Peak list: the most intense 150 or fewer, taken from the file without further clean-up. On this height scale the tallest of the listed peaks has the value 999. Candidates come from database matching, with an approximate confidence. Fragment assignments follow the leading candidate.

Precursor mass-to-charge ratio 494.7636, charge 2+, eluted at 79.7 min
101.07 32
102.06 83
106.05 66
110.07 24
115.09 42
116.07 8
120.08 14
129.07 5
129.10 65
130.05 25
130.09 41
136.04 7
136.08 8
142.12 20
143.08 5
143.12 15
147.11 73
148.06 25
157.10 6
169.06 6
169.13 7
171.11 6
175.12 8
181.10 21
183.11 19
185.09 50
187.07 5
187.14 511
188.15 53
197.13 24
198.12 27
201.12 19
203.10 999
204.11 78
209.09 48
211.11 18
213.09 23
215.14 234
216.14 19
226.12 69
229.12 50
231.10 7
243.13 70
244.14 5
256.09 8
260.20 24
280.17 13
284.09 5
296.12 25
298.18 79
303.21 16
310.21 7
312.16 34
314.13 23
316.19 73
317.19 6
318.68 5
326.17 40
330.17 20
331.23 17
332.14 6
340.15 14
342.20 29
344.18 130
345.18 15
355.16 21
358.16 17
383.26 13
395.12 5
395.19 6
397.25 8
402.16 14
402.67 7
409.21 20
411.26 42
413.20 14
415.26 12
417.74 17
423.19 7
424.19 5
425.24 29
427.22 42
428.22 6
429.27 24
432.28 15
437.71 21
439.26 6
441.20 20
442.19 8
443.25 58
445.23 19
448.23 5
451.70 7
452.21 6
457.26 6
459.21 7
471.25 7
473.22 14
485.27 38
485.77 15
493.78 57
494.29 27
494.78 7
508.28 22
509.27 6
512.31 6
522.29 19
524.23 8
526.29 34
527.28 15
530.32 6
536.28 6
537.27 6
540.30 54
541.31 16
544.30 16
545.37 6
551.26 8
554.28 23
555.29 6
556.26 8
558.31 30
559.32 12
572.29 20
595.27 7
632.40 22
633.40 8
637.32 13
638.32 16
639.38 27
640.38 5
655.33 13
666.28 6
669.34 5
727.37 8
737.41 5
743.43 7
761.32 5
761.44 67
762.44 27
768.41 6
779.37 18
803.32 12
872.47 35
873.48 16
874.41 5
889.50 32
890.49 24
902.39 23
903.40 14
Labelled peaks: 106.05 y1 +S, 203.10 y2 +P, 332.14 y3 +E, 215.14 b2 +TI, 316.19 b3 +T, 429.27 b4 +L, 558.31 b5 +E, 185.09 y2-H2O, 314.13 y3-H2O, 413.20 y4-H2O, 655.33 y6-H2O, 197.13 b2-H2O, 298.18 b3-H2O, 411.26 b4-H2O, 540.30 b5-H2O, 639.38 b6-H2O, 768.41 b7-H2O, 187.14 a2, 530.32 a5, 201.12 internal EV-CO, 211.11 internal EV-H2O, 229.12 internal EV, 243.13 internal LE, 326.17 internal VEP, 340.15 internal EVE-H2O, 342.20 internal LEV, 344.18 internal TLE, 358.16 internal EVE, 443.25 internal TLEV, 457.26 internal ITLE, 471.25 internal LEVE, 102.06 imm. E, 188.15 a2 13C, 204.11 y2 13C, 216.14 b2 13C, 244.14 internal LE 13C, 317.19 b3 13C, 345.18 internal TLE 13C, 541.31 b5-H2O 13C, 559.32 b5 13C, 640.38 b6-H2O 13C
Rank 1: TITLEVEPS
Confidence in the match: 0.99
Modifications: none
Formula: C43H73N9O17
Intensity explained: 62%
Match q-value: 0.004
Neutral mass: 987.513 Da
Specificity: one end was not made by the enzyme

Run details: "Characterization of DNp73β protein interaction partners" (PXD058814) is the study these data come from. The sample was taken from Homo sapiens. The study characterises the protein interaction partners of the p73 isoform DNp73beta. Saos-2 osteosarcoma cells were transduced with adenoviral vectors expressing DNp73beta, and co-immunoprecipitates were analysed by LC-MS/MS against control pull-downs, in two separate measurement batches. Sample conditions: strain: Saos-2; material: cells; genotype: adenoviral overexpression of DNp73beta; extract: co-immunoprecipitate. Proteins were subjected to digestion with trypsin. Instrument and fragmentation method: Q Exactive HF, HCD.